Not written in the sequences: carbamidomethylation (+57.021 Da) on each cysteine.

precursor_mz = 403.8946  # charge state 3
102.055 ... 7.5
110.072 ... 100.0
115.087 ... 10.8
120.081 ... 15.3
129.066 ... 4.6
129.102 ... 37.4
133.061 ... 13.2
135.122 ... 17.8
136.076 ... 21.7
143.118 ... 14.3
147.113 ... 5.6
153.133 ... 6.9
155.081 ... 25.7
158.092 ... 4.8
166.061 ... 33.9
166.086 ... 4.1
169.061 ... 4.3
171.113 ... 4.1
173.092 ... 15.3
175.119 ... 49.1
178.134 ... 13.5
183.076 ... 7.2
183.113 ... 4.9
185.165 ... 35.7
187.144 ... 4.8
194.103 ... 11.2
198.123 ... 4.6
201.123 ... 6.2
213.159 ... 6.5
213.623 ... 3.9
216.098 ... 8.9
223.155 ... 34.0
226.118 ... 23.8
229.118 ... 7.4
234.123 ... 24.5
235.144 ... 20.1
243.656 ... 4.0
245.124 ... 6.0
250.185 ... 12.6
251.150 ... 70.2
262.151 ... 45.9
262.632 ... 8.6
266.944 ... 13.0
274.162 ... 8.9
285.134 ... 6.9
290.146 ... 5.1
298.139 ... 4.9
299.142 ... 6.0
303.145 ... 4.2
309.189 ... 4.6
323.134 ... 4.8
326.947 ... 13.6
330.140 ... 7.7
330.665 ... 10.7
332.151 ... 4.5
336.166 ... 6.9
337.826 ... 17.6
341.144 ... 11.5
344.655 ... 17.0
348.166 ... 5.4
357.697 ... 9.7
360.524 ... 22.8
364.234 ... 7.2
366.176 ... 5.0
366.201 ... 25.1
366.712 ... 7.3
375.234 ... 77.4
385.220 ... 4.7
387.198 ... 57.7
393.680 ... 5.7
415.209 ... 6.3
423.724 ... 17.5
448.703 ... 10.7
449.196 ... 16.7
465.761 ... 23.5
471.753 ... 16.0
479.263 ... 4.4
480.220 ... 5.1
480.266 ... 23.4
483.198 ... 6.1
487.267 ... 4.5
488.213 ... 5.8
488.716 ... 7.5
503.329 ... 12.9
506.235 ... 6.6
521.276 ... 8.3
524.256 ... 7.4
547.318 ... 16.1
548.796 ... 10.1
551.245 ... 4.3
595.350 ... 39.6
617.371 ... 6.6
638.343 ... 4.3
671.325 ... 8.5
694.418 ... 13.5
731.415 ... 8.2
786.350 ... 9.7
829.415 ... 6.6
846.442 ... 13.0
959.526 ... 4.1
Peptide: LHLDNNKLSR (99%)
Formula: C51H88N18O16; Calculated monoisotopic mass: 1208.6626 Da; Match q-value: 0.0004; Precursor neutral mass: 1208.662 Da; Peptide ends: one end was not made by the enzyme; Order taken from the database: none
Matched peaks:
175.119 → y1
262.151 → y2
375.234 → y3
503.329 → y4
617.371 → y5
309.189 → y5 2+
731.415 → y6
846.442 → y7
423.724 → y7 2+
959.526 → y8
480.266 → y8 2+
548.796 → y9 2+
366.201 → y9 3+
251.150 → b2
364.234 → b3
479.263 → b4
158.092 → y1-NH3
245.124 → y2-NH3
243.656 → y4-NH3 2+
357.697 → y6-NH3 2+
829.415 → y7-NH3
415.209 → y7-NH3 2+
471.753 → y8-NH3 2+
465.761 → b8-H2O 2+
223.155 → a2
366.176 → int. HLD
480.220 → int. HLDN
110.072 → imm. H

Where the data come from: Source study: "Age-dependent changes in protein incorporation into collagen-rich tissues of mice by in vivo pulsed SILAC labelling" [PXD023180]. The sample comes from Mus musculus. Conditions of this sample: treatment: pulsed SILAC heavy lysine diet. Digestion enzyme: trypsin. Fragmentation method: HCD.